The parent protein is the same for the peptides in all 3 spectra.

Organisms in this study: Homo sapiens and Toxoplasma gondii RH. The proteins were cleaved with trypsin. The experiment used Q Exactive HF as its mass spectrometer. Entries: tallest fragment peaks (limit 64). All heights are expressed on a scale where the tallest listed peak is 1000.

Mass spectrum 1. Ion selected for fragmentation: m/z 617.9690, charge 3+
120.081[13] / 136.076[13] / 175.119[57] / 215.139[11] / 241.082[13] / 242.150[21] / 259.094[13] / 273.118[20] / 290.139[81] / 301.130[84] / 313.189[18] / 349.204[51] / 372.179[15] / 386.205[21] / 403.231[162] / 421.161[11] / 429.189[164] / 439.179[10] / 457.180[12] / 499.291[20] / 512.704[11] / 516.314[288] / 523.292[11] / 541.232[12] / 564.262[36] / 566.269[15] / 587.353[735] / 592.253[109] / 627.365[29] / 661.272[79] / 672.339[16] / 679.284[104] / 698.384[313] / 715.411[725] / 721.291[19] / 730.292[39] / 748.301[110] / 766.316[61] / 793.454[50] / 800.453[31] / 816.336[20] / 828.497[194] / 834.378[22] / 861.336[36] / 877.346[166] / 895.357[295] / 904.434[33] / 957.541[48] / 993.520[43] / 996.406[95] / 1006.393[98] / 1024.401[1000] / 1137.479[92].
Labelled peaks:
136.076 imm. Y
175.119 y1
241.082 int EE-H2O
242.150 int LQ
259.094 int EE
273.118 y2-NH3
301.130 b2
313.189 int LQA
349.204 y6-H2O^2+
372.179 int EEL
386.205 y3-NH3
403.231 y3
429.189 b3
439.179 b7-H2O^2+
499.291 y4-NH3
512.704 b8^2+
516.314 y4
587.353 y5
592.253 b4
661.272 b5-H2O
679.284 b5
698.384 y6-NH3
715.411 y6
748.301 b6-H2O
766.316 b6
828.497 y7
877.346 b7-H2O
895.357 b7
957.541 y8
996.406 a8
1006.393 b8-H2O
1024.401 b8
1137.479 b9
Rank 1: YHQYSSEELQALIDR [0.98]

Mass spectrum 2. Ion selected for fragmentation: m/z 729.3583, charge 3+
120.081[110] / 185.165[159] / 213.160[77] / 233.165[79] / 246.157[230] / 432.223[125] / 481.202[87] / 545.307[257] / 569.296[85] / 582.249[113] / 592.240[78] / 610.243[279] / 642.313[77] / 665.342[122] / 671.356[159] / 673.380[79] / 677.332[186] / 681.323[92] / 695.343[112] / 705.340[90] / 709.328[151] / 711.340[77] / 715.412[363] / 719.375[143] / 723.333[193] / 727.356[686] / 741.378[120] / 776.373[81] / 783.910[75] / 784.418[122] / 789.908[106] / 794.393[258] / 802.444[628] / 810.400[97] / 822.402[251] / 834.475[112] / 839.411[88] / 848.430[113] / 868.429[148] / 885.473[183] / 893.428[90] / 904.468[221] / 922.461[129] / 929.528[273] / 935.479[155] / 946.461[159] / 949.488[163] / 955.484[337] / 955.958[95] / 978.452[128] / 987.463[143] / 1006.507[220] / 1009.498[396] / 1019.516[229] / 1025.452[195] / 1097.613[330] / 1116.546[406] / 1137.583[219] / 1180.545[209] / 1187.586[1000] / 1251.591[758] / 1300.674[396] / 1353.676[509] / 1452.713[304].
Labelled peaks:
185.165 a2
213.160 b2
246.157 y2
432.223 y4
545.307 y5
715.412 y7
802.444 y8
822.402 b7
935.479 b8
949.488 y9
978.452 y18-H2O^2+
987.463 y18^2+
1006.507 b9
1116.546 y11-CH4SO
1180.545 y11
1187.586 y12-CH4SO
1251.591 y12
1300.674 y13-CH4SO
Rank 1: IVEIDDHIAC(cam)AM(ox)SGLIADAR [0.99]

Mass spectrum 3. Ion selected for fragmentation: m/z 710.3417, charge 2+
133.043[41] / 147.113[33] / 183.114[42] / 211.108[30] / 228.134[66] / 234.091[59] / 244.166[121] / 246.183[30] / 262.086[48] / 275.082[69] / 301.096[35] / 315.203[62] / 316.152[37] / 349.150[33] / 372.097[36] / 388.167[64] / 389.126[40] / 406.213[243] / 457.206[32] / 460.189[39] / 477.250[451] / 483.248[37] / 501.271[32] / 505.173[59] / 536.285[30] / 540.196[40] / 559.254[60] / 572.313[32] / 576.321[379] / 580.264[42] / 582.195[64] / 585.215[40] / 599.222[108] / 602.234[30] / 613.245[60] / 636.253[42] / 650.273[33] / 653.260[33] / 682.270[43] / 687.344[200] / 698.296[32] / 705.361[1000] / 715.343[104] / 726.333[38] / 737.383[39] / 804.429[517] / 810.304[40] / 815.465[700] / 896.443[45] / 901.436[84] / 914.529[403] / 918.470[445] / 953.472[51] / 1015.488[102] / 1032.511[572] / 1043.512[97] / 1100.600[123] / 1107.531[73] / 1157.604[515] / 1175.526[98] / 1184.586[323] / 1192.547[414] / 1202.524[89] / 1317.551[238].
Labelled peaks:
133.043 imm. C(cam)
147.113 y1
211.108 b2-NH3
228.134 b2
246.183 y2
275.082 int NC(cam)
388.167 b3
389.126 int NC(cam)N
406.213 y3
457.206 int NNVE
460.189 int EVAC(cam)
477.250 y4
576.321 y5
599.222 b5-NH3
687.344 y6-H2O
698.296 b6-NH3
705.361 y6
804.429 y7
918.470 y8
1015.488 y9-NH3
1032.511 y9
1175.526 y10-NH3
1192.547 y10
Rank 1: LNC(cam)NNVEVAC(cam)VK [0.99]

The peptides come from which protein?
Proteasome subunit alpha type (BN1205_002250, B9PR77, Toxoplasma gondii).

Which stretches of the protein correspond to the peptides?
IVEIDDHIACAMSGLIADAR (67-86), LNCNNVEVACVK (212-223), YHQYSSEELQALIDR (229-243).

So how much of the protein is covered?
47 of its 258 residues (18%).